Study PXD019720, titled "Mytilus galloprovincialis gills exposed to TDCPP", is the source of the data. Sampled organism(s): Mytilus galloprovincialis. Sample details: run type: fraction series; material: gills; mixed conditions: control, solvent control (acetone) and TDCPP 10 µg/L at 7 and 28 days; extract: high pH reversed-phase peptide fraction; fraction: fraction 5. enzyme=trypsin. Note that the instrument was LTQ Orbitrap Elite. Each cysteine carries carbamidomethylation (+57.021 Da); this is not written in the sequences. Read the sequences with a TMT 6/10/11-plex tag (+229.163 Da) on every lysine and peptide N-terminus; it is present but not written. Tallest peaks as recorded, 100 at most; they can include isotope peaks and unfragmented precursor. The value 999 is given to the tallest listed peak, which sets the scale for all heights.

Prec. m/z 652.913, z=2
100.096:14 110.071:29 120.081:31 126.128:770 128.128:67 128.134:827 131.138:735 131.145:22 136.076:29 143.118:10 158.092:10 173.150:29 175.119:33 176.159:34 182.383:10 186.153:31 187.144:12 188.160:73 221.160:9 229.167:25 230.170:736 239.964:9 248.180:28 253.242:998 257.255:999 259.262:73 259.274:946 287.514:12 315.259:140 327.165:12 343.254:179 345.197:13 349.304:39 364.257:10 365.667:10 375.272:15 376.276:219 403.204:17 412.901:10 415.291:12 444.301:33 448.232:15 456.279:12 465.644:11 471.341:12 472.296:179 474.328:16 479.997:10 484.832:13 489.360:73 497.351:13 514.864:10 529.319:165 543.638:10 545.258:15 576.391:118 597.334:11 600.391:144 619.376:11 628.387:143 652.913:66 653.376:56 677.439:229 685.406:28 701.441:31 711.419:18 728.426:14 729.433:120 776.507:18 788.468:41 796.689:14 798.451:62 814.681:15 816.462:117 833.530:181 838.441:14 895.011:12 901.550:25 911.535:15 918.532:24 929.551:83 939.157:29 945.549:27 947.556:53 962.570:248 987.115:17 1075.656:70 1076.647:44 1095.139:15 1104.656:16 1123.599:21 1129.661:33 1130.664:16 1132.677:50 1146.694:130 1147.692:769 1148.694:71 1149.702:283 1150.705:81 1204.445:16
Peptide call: IEGVTSLK - 99%
Mods: only the fixed ones; From protein: Large ribosomal subunit protein eL33 (MGAL_10B075712, A0A8B6D618); Protein's organism: Mytilus galloprovincialis; Observed mass: 1303.811 Da
Peak labels:
128.134: tag reporter
126.128: tag reporter
230.170: intact tag
131.138: tag reporter
962.570: y7
677.439: y4
376.276: y1
833.530: y6
343.254: b1
472.296: b2
529.319: b3
600.391: a4
628.387: b4
315.259: a1
729.433: b5
576.391: y3
816.462: b6
929.551: b7
489.360: y2
128.128: tag reporter
652.913: prec^2+
798.451: b6-H2O
788.468: a6
444.301: a2
701.441: a5
945.549: y7-NH3
901.550: a7
131.145: tag reporter
711.419: b5-H2O
776.507: y5
911.535: b7-H2O